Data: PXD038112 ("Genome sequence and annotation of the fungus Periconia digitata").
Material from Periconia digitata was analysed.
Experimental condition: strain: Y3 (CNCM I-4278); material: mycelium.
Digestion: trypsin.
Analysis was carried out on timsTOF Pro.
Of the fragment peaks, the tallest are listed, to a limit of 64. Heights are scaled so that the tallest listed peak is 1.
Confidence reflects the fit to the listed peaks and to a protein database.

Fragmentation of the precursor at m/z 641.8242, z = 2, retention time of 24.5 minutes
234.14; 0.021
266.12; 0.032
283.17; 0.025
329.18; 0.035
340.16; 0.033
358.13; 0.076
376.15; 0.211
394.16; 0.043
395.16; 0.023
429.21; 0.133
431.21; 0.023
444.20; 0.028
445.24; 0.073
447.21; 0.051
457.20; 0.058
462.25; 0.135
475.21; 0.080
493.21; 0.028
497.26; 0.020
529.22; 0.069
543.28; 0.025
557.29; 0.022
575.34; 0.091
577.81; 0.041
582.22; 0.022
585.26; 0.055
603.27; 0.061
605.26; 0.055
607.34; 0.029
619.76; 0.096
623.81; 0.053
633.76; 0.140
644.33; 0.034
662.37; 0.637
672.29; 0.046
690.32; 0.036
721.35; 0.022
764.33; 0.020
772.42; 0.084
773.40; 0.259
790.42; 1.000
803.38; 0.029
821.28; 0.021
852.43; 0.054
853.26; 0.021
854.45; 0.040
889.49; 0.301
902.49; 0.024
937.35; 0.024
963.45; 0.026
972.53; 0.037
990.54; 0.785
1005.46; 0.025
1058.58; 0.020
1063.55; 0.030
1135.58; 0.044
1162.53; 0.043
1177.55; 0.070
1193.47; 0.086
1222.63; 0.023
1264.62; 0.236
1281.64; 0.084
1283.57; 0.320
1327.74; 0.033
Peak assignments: 234.14 y2+; 329.18 internal TVQ; 376.15 b3-H2O+; 394.16 b3+; 445.24 y8++; 462.25 y4+; 475.21 b4-H2O+; 575.34 y5+; 603.27 b5-H2O+; 662.37 y6+; 772.42 y7-H2O+; 773.40 y7-NH3+; 790.42 y7+; 803.38 b7-H2O+; 889.49 y8+; 972.53 y9-H2O+; 990.54 y9+; 1135.58 y10-H2O+
Match: EYTVQSIDISK - 99%
Chemical formula: C56H91N13O21 | Monoisotopic mass: 1281.6452 Da | Precursor mass error: -8.9 ppm | Intensity explained: 61% | Backbone bonds with an ion: 7 of 10 | Precursor neutral mass: 1281.634 Da